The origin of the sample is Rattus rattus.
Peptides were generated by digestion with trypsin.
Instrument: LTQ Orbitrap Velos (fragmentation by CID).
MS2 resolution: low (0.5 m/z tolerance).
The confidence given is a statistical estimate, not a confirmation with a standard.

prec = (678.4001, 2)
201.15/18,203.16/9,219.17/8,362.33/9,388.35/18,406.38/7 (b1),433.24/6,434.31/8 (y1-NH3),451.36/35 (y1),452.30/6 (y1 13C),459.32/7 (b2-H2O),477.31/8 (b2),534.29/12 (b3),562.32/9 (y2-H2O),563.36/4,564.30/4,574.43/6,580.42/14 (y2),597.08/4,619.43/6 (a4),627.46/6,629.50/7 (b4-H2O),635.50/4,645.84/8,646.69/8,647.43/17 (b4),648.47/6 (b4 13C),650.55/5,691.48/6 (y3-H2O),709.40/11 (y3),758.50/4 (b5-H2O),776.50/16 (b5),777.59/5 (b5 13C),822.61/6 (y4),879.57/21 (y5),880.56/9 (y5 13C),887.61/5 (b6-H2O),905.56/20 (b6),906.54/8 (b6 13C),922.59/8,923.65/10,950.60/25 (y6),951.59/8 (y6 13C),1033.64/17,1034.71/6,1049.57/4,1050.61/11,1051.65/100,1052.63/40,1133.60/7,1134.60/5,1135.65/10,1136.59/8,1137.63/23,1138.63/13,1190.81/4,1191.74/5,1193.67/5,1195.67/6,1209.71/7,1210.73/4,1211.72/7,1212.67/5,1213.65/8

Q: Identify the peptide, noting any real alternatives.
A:
#1 [iTRAQ8plex]-TAGLEEK[iTRAQ8plex] - secure, 99%